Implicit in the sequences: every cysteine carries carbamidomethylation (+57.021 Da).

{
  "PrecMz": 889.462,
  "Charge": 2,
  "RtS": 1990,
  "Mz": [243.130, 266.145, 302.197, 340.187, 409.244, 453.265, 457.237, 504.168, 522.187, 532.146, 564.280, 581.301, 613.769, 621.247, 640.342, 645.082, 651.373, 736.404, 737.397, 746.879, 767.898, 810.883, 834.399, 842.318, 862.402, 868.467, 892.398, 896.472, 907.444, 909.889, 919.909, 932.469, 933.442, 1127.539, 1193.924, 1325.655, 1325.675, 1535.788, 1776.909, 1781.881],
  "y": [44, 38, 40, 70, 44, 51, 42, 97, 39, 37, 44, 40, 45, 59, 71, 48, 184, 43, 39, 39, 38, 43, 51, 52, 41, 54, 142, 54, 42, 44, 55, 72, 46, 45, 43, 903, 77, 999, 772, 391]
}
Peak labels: b3 at 340.187, int(PLPT) at 409.244, y11^2+ at 564.280, y6 at 640.342, b6 at 651.373, y13 at 1325.655, y15 at 1535.788
Candidates, best first:
1. IEPLPTPM(ox)AATPAEPAR 90%
PTMs: oxidation on M8; Elemental formula: C78H128N20O25S; Calculated mass: 1776.9080 Da; Bond coverage: 5 of 16; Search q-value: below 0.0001; Organism: Caulobacter vibrioides; Observed mass: 1776.909 Da; Stretches of unproven order: I1-E2, P5-T6, P7-T11, P12-R17

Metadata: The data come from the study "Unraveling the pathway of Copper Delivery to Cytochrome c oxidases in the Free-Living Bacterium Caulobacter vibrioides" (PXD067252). The sample derives from Caulobacter vibrioides NA1000. Conditions of this sample: strain: NA1000; material: whole cells. The peptides result from digestion with trypsin. Measured on timsTOF Pro.